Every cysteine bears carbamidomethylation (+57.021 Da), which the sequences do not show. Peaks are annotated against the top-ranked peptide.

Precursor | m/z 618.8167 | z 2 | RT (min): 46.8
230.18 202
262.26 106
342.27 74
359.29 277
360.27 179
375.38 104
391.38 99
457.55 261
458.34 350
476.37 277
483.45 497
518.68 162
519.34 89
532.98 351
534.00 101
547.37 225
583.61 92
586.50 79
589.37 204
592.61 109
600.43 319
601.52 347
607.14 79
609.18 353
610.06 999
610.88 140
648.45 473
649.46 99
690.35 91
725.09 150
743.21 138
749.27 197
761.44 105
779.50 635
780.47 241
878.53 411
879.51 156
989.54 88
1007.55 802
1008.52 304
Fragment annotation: {"262.26": "y2 +SR", "375.38": "y3 +I", "476.37": "y4 +T", "547.37": "y5 +A", "648.45": "y6 +T", "779.50": "y7 +M", "878.53": "y8 +V", "1007.55": "y9 +E", "230.18": "b2 +TQ", "359.29": "b3 +E", "458.34": "b4 +V", "589.37": "b5 +M", "690.35": "b6 +T", "761.44": "b7 +A", "989.54": "y9-H2O", "342.27": "b3-NH3", "610.06": "precursor-H2O++", "649.46": "y6 isotope", "780.47": "y7 isotope", "879.51": "y8 isotope", "1008.52": "y9 isotope"}
Plausible peptides: {"TQEVMTATISR": 0.99}
Chemical formula: C50H89N15O19S
Calculated monoisotopic mass: 1235.6180 Da
Matched intensity: 62%
Cleavages seen: 8 of 10
Stretches of unproven order: T1-Q2, S10-R11

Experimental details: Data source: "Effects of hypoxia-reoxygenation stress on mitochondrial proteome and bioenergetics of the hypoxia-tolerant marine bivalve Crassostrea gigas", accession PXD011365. The sample analysed here came from Magallana gigas. Experimental condition: material: gill mitochondria; extract: phosphoprotein-enriched mitochondrial proteins. enzyme=trypsin. Fragmentation mode: CID. Fragment tolerance: 0.5 m/z.